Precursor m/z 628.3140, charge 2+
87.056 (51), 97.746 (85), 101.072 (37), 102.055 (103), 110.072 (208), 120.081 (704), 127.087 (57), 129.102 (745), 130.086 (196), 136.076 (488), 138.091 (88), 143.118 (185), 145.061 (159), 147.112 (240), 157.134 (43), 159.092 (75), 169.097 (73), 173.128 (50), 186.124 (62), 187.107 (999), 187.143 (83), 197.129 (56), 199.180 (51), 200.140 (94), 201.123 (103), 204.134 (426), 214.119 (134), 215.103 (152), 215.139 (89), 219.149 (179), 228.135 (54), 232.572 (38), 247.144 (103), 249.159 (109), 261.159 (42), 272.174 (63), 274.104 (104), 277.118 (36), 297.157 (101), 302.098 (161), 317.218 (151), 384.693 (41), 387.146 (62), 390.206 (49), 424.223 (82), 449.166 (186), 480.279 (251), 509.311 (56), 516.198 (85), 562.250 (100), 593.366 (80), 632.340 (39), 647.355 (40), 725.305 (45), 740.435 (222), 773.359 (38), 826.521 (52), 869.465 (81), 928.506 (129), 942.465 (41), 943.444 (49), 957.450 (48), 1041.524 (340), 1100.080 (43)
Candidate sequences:
* DVD[Carbamidomethyl]EFIYIGK - 0.90
Modifications: carbamidomethylation on D3
Monoisotopic mass: 1254.6132 Da
Error: +0.2 ppm
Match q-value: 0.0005
Fragment matches:
87.056 51 none
97.746 85 none
101.072 37 none
102.055 103 imm. E
110.072 208 none
120.081 704 imm. F
127.087 57 none
129.102 745 y1-H2O
130.086 196 y1-NH3
136.076 488 imm. Y
138.091 88 none
143.118 185 none
145.061 159 none
147.112 240 y1
157.134 43 none
159.092 75 none
169.097 73 none
173.128 50 none
186.124 62 y2-H2O
187.107 999 a2
187.143 83 none
197.129 56 none
199.180 51 none
200.140 94 none
201.123 103 none
204.134 426 y2
214.119 134 none
215.103 152 b2
215.139 89 none
219.149 179 none
228.135 54 none
232.572 38 none
247.144 103 none
249.159 109 none
261.159 42 int FI
272.174 63 none
274.104 104 int D[Carbamidomethyl]E-CO
277.118 36 int EF
297.157 101 none
302.098 161 int D[Carbamidomethyl]E
317.218 151 y3
384.693 41 none
387.146 62 b3
390.206 49 none
424.223 82 int FIY
449.166 186 int D[Carbamidomethyl]EF
480.279 251 y4
509.311 56 none
516.198 85 b4
562.250 100 int D[Carbamidomethyl]EFI
593.366 80 y5
632.340 39 none
647.355 40 none
725.305 45 none
740.435 222 y6
773.359 38 none
826.521 52 none
869.465 81 none
928.506 129 none
942.465 41 none
943.444 49 none
957.450 48 none
1041.524 340 y8
1100.080 43 none

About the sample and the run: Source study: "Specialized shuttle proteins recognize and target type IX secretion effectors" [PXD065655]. Derived from Flavobacterium johnsoniae. The sample: strain: CJ1827 (streptomycin-resistant derivative of ATCC 17061); material: cell lysate; medium: Casitone Yeast Extract (CYE); extract: anti-GFP co-immunoprecipitation after DSSO cross-linking. Proteolytic enzyme: trypsin. Instrument used: Q Exactive Plus. Processing: isotope clusters collapsed and converted to charge 1; other peaks left as measured.